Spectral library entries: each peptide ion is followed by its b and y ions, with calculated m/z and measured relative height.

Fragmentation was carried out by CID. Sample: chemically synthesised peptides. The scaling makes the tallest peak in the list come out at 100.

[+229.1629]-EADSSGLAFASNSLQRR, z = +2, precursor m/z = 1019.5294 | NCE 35
331.220	2	y2
359.213	4	b1
430.250	3	b2
545.277	37	b3
632.309	3	b4
659.395	1	y5
660.363	2	y12²⁺
703.879	1	y13²⁺
719.341	3	b5
747.395	100	y14²⁺
776.362	4	b6
804.908	4	y15²⁺
840.427	17	y16²⁺
860.470	1	y7
889.446	6	b7
931.507	4	y8
932.474	24	b16²⁺
960.484	7	b8
1078.575	1	y9
1107.552	5	b9
1149.612	1	y10
1178.589	3	b10
1265.621	1	b11
1319.718	7	y12
1379.664	3	b12
1493.782	18	y14
1707.839	2	b15
1863.940	11	b16

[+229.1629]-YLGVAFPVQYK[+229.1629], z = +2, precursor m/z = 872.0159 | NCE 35
376.276	27	y1
393.234	27	b1
506.318	27	b2
539.339	20	y2
563.339	49	b3
662.407	62	b4
667.398	20	y3
675.903	2	y10²⁺
733.445	100	b5
766.466	6	y4
880.513	34	b6
977.566	3	b7
1010.587	48	y6
1076.634	8	b8
1081.624	64	y7
1180.693	9	y8
1204.693	9	b9
1237.714	33	y9
1350.798	15	y10
1367.756	7	b10

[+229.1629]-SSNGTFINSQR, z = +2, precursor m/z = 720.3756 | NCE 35
303.178	7	y2
317.202	24	b1
382.706	1	y6²⁺
390.210	13	y3
404.234	17	b2
433.230	6	y7²⁺
461.741	2	y8²⁺
504.252	28	y4
518.277	33	b3
562.278	3	y10²⁺
575.299	12	b4
617.337	26	y5
676.346	60	b5
764.405	20	y6
823.415	88	b6
865.453	14	y7
922.474	37	y8
936.499	100	b7
1036.517	30	y9
1050.542	50	b8
1123.549	46	y10
1137.574	25	b9
1265.632	51	b10

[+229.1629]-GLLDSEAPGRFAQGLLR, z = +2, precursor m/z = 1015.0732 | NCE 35
400.276	6	b2
401.287	2	y3
458.309	2	y4
513.360	7	b3
557.828	9	y10²⁺
586.367	2	y5
593.346	19	y11²⁺
628.387	61	b4
657.404	3	y6
686.875	1	b11²⁺
701.383	100	y13²⁺
715.419	4	b5
758.897	5	y14²⁺
786.423	2	b13²⁺
804.473	6	y7
814.933	2	b14²⁺
815.439	4	y15²⁺
844.461	21	b6
871.475	9	b15²⁺
915.498	10	b7
928.017	17	b16²⁺
960.574	3	y8
1069.573	1	b9
1114.648	6	y10
1185.685	11	y11
1225.674	2	b10
1401.760	18	y13
1443.779	2	b12
1571.838	1	b13
1742.955	1	y16
1855.027	2	b16

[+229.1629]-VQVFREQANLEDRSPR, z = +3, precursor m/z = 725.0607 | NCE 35
258.156	24	y4²⁺
272.172	6	y2
315.670	6	y5²⁺
329.239	9	b1
359.204	18	y3
430.271	6	b5²⁺
457.297	6	b2
494.793	9	b6²⁺
515.305	38	y4
529.273	9	y9²⁺
556.366	6	b3
558.822	6	b7²⁺
593.302	12	y10²⁺
594.340	12	b8²⁺
630.332	12	y5
651.362	15	b9²⁺
657.823	6	y11²⁺
703.434	100	b4
707.904	32	b10²⁺
772.425	32	b11²⁺
809.408	3	y13²⁺
829.939	91	b12²⁺
859.535	6	b5
907.989	18	b13²⁺
922.972	6	y15²⁺
951.505	9	b14²⁺
988.578	12	b6
1000.032	50	b15²⁺
1543.843	3	b11
1658.870	12	b12

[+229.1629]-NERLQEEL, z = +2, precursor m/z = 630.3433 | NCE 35
344.213	11	b1
371.724	7	b4²⁺
435.753	16	b5²⁺
473.256	27	b2
500.275	100	b6²⁺
518.246	1	y4
564.796	85	b7²⁺
742.441	6	b4
787.431	26	y6
870.500	7	b5
916.473	8	y7
999.542	5	b6
1128.585	2	b7

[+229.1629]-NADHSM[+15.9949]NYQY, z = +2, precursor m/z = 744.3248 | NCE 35
310.140	4	y2
344.213	2	b1
377.688	2	b5²⁺
415.250	2	b2
451.205	5	b6²⁺
473.203	3	y3
508.227	24	b7²⁺
530.277	17	b3
587.246	2	y4
589.759	70	b8²⁺
653.788	100	b9²⁺
667.336	22	b4
734.281	2	y5
754.368	7	b5
821.313	4	y6
901.404	9	b6
958.372	5	y7
1015.446	9	b7
1073.399	1	y8
1178.510	17	b8

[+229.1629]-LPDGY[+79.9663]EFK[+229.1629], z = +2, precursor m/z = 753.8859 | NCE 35
343.254	62	b1
376.276	12	y1
440.307	1	b2
523.344	16	y2
555.334	86	b3
582.762	19	y7²⁺
612.355	2	b4
652.387	5	y3
855.385	3	b5
895.416	2	y4
952.438	96	y5
984.428	8	b6
1067.465	12	y6
1131.496	7	b7
1164.518	100	y7

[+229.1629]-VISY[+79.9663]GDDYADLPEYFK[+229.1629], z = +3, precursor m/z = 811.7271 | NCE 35
329.239	3	b1
343.707	11	y3²⁺
376.276	42	y1
408.229	1	y4²⁺
442.323	7	b2
456.755	88	y5²⁺
513.297	21	y6²⁺
523.344	38	y2
529.355	5	b3
570.811	2	y7²⁺
606.329	3	y8²⁺
686.407	29	y3
687.861	14	y9²⁺
745.374	18	y10²⁺
772.384	19	b4
802.888	24	y11²⁺
815.450	2	y4
829.406	2	b5
831.398	2	y12²⁺
912.503	100	y5
944.433	3	b6
952.913	2	y13²⁺
996.429	2	y14²⁺
1025.587	4	y6
1059.460	13	b7
1140.614	8	y7
1222.523	4	b8
1293.560	4	b9
1374.714	2	y9
1408.587	20	b10
1521.671	37	b11